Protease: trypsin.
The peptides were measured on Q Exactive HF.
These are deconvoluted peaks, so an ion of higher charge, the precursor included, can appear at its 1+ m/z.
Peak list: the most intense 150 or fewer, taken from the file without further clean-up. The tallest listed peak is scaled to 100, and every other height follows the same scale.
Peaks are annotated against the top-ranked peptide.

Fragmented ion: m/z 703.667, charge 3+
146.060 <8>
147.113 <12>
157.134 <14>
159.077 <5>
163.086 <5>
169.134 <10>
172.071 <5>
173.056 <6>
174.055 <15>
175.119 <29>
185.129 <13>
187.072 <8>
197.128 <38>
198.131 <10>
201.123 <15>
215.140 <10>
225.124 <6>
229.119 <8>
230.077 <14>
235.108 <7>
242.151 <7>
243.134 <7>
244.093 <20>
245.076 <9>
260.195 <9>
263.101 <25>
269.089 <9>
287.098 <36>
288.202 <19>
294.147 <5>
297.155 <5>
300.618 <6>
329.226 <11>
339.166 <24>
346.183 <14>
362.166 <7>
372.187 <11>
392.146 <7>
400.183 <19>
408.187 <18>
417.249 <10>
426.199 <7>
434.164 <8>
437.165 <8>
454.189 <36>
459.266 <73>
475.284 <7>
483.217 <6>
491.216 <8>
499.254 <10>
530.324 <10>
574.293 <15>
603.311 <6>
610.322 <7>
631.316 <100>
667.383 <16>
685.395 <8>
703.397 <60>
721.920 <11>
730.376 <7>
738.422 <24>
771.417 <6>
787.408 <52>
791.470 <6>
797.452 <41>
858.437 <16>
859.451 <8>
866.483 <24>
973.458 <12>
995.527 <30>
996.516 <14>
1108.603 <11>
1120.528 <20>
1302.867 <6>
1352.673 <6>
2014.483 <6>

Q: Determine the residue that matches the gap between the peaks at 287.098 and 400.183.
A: The peaks are 113.085 apart, matching leucine or isoleucine (L/I) with residue mass 113.084.

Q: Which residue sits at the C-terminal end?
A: Arginine, i.e. R.

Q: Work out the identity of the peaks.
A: 175.119 (y(1)), 346.183 (y(3)), 459.266 (y(4)), 574.293 (y(5)), 631.316 (y(6)), 730.376 (y(7)), 787.408 (y(8)), 858.437 (y(9)), 973.458 (y(10)), 1120.528 (y(11)), 173.056 (b(2)), 287.098 (b(3)), 400.183 (b(4)), 499.254 (b(5)), 269.089 (b(3)-H2O), 372.187 (a(4)), 244.093 (DAG internal), 392.146 (EDF internal), 491.216 (VEDF internal)

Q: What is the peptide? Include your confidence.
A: DGNLVEDFVFDAGVGDIGNR
Certainty: 0.99